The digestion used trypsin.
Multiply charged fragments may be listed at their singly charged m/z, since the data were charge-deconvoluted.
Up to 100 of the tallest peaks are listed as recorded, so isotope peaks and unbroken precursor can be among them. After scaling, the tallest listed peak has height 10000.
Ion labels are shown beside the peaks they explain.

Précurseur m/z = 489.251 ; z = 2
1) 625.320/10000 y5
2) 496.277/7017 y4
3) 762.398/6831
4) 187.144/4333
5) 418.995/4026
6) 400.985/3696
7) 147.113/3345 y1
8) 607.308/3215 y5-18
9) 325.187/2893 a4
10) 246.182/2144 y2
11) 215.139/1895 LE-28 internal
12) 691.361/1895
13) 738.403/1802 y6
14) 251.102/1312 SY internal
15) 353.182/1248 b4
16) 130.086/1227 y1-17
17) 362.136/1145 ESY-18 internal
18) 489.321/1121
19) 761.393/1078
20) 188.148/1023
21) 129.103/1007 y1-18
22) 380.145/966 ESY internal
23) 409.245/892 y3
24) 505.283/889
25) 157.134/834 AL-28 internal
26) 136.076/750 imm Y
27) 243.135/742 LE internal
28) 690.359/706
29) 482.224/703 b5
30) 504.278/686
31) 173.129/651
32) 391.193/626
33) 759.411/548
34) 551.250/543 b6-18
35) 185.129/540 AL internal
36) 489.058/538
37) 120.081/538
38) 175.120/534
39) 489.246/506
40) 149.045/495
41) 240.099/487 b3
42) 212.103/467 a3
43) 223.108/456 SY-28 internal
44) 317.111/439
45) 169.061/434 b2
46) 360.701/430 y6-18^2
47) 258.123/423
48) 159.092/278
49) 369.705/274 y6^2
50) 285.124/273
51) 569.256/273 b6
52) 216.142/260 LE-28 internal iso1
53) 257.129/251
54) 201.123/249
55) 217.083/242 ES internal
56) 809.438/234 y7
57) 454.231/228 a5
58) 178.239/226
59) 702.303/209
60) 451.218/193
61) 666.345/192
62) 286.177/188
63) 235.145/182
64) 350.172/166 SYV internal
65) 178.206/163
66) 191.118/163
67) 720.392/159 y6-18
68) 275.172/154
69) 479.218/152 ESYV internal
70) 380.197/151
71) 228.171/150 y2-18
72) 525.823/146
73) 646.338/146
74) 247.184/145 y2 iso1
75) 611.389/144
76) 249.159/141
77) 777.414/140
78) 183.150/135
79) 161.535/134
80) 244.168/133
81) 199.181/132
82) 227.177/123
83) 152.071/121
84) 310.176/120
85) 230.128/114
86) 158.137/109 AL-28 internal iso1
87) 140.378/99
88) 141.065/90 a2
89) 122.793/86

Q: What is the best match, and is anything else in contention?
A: (pyro)-QGALESYVK
Certainty: 0.99